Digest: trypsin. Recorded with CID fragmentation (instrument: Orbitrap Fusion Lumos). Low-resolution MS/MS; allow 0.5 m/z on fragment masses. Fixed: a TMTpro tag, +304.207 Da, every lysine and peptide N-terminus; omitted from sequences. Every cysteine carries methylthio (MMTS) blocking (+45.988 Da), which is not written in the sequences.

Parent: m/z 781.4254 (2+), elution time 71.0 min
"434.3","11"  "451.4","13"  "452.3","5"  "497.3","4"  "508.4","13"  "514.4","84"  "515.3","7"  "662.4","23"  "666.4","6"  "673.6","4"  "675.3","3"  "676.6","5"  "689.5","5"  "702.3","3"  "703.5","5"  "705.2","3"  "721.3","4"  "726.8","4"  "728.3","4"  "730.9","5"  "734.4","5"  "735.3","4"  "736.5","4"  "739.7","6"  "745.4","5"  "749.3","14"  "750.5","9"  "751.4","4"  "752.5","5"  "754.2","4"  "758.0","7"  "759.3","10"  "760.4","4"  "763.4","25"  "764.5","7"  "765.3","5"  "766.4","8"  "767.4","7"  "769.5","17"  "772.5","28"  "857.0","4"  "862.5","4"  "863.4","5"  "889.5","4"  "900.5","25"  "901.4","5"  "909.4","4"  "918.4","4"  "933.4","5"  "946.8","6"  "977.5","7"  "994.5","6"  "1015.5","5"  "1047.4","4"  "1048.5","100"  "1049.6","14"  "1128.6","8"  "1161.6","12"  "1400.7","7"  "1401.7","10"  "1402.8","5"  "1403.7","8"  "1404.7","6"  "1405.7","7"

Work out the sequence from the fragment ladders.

The precursor ion at m/z 781.4254 carries charge 2+, so its neutral mass is 1560.836 Da.

y-ion series, C-terminus onward, starting at 19.018 (water plus a proton):
y ion 514.4: +495.4 = a gap (residues unknown)
y ion 900.5: +386.1 = a gap (residues unknown)
y ion 1015.5: +115.0 = D
y ion 1128.6: +113.1 = L/I
The whole peptide (MH+) lies 433.2 above the last y ion, matching E with the terminal +304.21

b series, read from the N-terminus, beginning at a proton (1.007):
b1 434.3: +433.3 = E with the terminal +304.21
b3 662.4: +228.1 = tentatively D + L/I, or E + V, or M + P, or N + N, order unknown
b4 749.3: +86.9 = S
b5 862.5: +113.2 = L/I
b6 933.4: +70.9 = A
b7 1048.5: +115.1 = D
b8 1161.6: +113.1 = L/I
MH+ less water exceeds the last b ion by 382.2, corresponding to a gap (residues unknown)

What the steps support is ELDSLADL[382.2 Da]; they leave the rest open. L is written for L/I.

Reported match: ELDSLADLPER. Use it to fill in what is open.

382.2 = PER (calculated 382.196)
Calculated mass 1560.832 Da; observed 1560.836 Da.

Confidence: 99%
Ion assignments: 434.3 b1; 497.3 y4-17; 508.4 y9(2+); 514.4 y4; 515.3 y4 M+1; 662.4 b3; 721.3 a4; 749.3 b4; 772.5 parent-18(2+); 862.5 b5; 900.5 y8; 901.4 y8 M+1; 933.4 b6; 1015.5 y9; 1048.5 b7; 1049.6 b7 M+1; 1128.6 y10; 1161.6 b8